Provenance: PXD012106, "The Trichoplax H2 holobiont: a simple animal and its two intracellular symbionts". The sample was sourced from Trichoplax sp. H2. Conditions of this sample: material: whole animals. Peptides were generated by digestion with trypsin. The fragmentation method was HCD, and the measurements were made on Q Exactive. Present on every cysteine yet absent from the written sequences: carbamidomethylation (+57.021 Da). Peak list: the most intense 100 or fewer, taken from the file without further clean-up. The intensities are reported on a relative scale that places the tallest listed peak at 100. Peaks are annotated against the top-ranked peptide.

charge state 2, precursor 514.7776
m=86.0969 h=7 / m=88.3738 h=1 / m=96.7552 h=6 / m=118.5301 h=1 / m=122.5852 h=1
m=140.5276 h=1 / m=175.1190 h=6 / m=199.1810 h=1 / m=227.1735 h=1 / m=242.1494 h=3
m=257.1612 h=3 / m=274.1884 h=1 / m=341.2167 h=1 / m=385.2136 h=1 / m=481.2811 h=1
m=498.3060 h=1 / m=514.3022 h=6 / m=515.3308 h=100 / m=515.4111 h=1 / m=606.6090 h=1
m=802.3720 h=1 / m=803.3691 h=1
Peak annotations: immonium L/I at 86.10, y1+ at 175.12, a2+ at 199.18, b2+ at 227.17, y2-NH3+ at 257.16, y2+ at 274.19, b3+ at 341.22, y7+ at 802.37
Interpretation: IINGQNDVR (confidence 95%)
Modified residues: none
Elemental formula: C42H73N15O15
Calculated mass: 1027.5411 Da
Precursor error: -0.4 ppm
Source protein: Peptidase S1 domain-containing protein (TRIADDRAFT_63971, B3RWR7)
Location: 50-58
Precursor neutral mass: 1027.541 Da